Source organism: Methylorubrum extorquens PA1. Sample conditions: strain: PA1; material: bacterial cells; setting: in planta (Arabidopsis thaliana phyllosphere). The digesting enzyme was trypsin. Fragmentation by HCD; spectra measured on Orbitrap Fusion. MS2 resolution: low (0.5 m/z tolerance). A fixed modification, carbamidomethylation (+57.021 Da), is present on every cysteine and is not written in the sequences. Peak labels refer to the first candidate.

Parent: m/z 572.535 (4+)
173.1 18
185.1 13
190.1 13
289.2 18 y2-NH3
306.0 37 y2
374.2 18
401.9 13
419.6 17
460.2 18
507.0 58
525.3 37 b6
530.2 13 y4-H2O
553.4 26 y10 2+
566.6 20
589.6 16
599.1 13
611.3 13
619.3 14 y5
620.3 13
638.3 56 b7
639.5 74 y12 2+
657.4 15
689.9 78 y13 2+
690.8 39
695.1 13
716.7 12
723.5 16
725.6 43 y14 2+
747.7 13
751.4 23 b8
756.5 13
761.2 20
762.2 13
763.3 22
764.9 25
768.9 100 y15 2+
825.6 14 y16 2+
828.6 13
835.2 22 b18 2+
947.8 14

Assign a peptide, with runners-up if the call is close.
MGHAGAIISATGDSAAEKAEIMR
Confidence in the match: confident, 99%

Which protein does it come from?
Succinate--CoA ligase [ADP-forming] subunit alpha (mtkB, A0A1S1P988), residues 249 to 271.

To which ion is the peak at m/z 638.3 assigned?
The peak at m/z 638.3 comes from b7, that is, the first 7 residues (MGHAGAI), charge 1+.

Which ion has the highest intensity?
That peak, m/z 768.9, is y15 2+: the last 15 residues (SATGDSAAEKAEIMR), charge 2+.